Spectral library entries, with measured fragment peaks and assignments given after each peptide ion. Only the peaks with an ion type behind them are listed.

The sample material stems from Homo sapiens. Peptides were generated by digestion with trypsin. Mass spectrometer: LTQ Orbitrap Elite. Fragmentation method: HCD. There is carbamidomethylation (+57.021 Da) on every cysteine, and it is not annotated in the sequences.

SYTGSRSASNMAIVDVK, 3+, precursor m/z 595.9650
• 1213.539  22 b12
• 1011.446  115 b10
• 993.430  33 b10-H2O
• 983.459  16 a10
• 976.510  20 y9
• 897.416  27 b9
• 879.404  13 b9-H2O
• 811.373  26 b16-H2O++
• 775.428  35 y7
• 768.394  331 y15++
• 762.343  59 b15-NH3++
• 760.380  34 y15-NH3++ M+1
• 759.885  34 y15-NH3++
• 759.384  15 y15-H2O++
• 717.866  95 y14++
• 709.363  27 y14-NH3++
• 689.358  16 y13++
• 644.401  106 y6
• 598.254  13 b12-H2O++
• 573.361  103 y5
• 562.741  21 b11-H2O++
• 497.223  26 b10-H2O++
• 460.277  122 y4
• 402.208  19 int(TGSR)
• 361.209  111 y3
• 328.186  48 int(IVD)
• 251.102  134 b2
• 246.181  260 y2
• 228.169  24 y2-H2O
• 223.108  1000 a2
• 215.103  16 int(VD)
• 213.159  15 int(IV)
• 185.163  11 int(IV-CO)
• 185.128  20 int(AI)
• 157.133  31 int(AI-CO)
• 147.112  169 y1
• 136.076  274 Imm-Y
• 130.086  71 y1-NH3
• 129.102  108 y1-H2O
How sure: very high, 99%

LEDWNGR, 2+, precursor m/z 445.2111
• 776.331  587 y6
• 758.320  111 y6-H2O
• 647.288  1000 y5
• 630.264  56 y5-NH3
• 629.275  22 y5-H2O
• 532.262  518 y4
• 515.236  34 y4-NH3
• 416.155  13 int(DWN)
• 358.159  42 b3
• 346.183  127 y3
• 329.156  68 y3-NH3
• 302.113  40 int(DW)
• 301.128  18 int(WN)
• 274.118  52 int(DW-CO)
• 258.121  14 y4-NH3++
• 245.077  14 int(ED)
• 243.134  145 b2
• 232.140  72 y2
• 227.066  15 int(ED-H2O)
• 215.139  507 a2
• 215.116  18 y2-NH3
• 175.118  63 y1
• 159.091  75 Imm-W
• 158.092  25 y1-NH3
How sure: very high, 99%

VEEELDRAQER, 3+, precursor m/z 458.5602
• 999.477  35 y8-NH3
• 870.441  57 y7-NH3
• 757.355  73 y6-NH3
• 642.331  40 y5-NH3
• 637.802  998 y10++
• 628.797  248 y10-H2O++
• 573.280  1000 y9++
• 564.275  168 y9-H2O++
• 508.760  235 y8++
• 503.253  82 y4
• 499.750  58 y8-H2O++
• 444.239  153 y7++
• 432.214  19 y3
• 415.191  21 y3-NH3
• 388.133  20 int(EEE)
• 387.695  59 y6++
• 370.122  24 int(EEE-H2O)
• 358.161  14 b3
• 330.182  243 y5++
• 304.160  19 y2
• 287.134  14 y2-NH3
• 259.092  53 int(EE)
• 241.082  46 int(EE-H2O)
• 231.098  61 int(EE-CO)
• 229.118  141 b2
• 201.123  328 a2
• 175.119  143 y1
How sure: very high, 99%

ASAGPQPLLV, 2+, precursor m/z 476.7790
• 722.386  302 b8
• 704.371  156 b8-H2O
• 694.391  112 a8
• 609.297  239 b7
• 512.246  1000 b6
• 495.224  133 b6-NH3
• 494.233  312 b6-H2O
• 441.304  256 y4
• 436.252  57 int(PQPL)
• 354.177  230 int(AGPQ)
• 324.228  287 int(PLL)
• 323.173  59 int(PQP)
• 287.135  93 b4
• 283.142  287 int(GPQ)
• 231.170  813 y2
• 226.119  596 int(AGP)
• 212.103  134 b3-H2O
• 159.076  248 b2
• 131.081  178 a2
How sure: high, 95%

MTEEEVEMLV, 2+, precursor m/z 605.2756
• 848.341  683 b7
• 830.330  428 b7-H2O
• 719.293  706 b6
• 701.280  352 b6-H2O
• 691.299  182 a6
• 620.224  806 b5
• 602.212  240 b5-H2O
• 491.183  428 b4
• 489.186  396 int(TEEE)
• 487.202  223 int(EEEV)
• 473.165  105 b4-H2O
• 362.137  142 b3
• 358.162  214 int(EEV)
• 344.125  250 b3-H2O
• 340.148  272 int(EEV-H2O)
• 233.095  263 b2
• 231.170  1000 y2
• 205.100  111 a2
How sure: very high, 99%